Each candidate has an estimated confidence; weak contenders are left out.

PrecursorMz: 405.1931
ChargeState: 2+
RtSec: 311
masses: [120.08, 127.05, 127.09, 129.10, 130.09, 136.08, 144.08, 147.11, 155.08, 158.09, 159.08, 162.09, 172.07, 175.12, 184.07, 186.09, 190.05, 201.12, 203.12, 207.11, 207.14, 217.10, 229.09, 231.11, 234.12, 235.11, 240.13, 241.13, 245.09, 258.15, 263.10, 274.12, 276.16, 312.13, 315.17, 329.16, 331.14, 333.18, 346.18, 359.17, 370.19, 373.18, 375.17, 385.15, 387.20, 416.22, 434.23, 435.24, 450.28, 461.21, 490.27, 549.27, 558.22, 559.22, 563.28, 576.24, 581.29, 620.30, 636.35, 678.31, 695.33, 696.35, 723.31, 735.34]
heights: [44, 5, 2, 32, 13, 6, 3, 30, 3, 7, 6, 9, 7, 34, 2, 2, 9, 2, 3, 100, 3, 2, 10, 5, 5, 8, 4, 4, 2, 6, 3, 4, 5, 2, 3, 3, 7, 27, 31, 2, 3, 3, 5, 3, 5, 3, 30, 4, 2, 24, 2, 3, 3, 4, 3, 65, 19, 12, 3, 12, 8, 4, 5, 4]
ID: GGNFTGEK (99%)
Error: +0.1 ppm
Share of listed intensity explained: 36%
Backbone bonds with an ion: 6 of 7
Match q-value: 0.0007
Residues whose order the peaks leave open: none
Assigned peaks: 147.11 [y_1], 276.16 [y_2], 333.18 [y_3], 434.23 [y_4], 581.29 [y_5], 695.33 [y_6], 229.09 [b_3], 129.10 [y_1-H2O], 130.09 [y_1-NH3], 258.15 [y_2-H2O], 315.17 [y_3-H2O], 416.22 [y_4-H2O], 563.28 [y_5-H2O], 678.31 [y_6-NH3], 735.34 [y_7-NH3], 120.08 [imm F]

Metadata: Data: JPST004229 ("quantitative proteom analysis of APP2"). Sample: Arabidopsis thaliana. Proteolysis was carried out with trypsin. These are HCD spectra acquired on Orbitrap Exploris 480.